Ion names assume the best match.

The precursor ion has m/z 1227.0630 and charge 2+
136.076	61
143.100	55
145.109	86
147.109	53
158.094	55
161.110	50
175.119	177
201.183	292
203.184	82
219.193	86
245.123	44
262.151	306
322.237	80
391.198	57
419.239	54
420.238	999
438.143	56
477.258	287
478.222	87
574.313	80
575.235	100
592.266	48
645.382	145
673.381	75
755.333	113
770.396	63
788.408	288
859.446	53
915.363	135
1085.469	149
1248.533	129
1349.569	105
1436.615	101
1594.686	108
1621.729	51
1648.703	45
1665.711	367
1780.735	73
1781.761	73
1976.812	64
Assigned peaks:
175.119	y1
262.151	y2
391.198	y3
478.222	y4
592.266	y5
755.333	y6
915.363	y7
1085.469	y9
1248.533	y10
1349.569	y11
1436.615	y12
1594.686	y14
1665.711	y15
1780.735	y16
420.238	b1
477.258	b2
574.313	b3
673.381	b4
788.408	b5
859.446	b6
158.094	y1-NH3
245.123	y2-NH3
575.235	y5-NH3
1648.703	y15-NH3
770.396	b5-H2O
645.382	a4
438.143	internal C(+57.02)YN
136.076	immonium Y
Peptide call: (+304.21)-DGPVDAGTSTYGIC(+57.02)YNSESR, secure
Modified residues: an iTRAQ 8-plex tag on the N-terminus and carbamidomethylation on C14
Molecular formula: C95[13C]7H157N28[15N]O39S
Calculated mass: 2452.1119 Da
Precursor error: -0.2 ppm
Intensity explained: 81%
Cleavages seen: 17 of 19
Organism: Phaeodactylum tricornutum

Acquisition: Source species: Phaeodactylum tricornutum. The diatom Phaeodactylum tricornutum was grown under varying iron levels over a diel cycle, or under short-term nitrogen changes with different nitrogen sources. The proteome and phosphoproteome were profiled with iTRAQ labelling to find phosphorylation changes tied to nutrient status. Sample conditions: material: cells. Proteins were digested with trypsin. Mass spectrometer: LTQ Orbitrap Velos.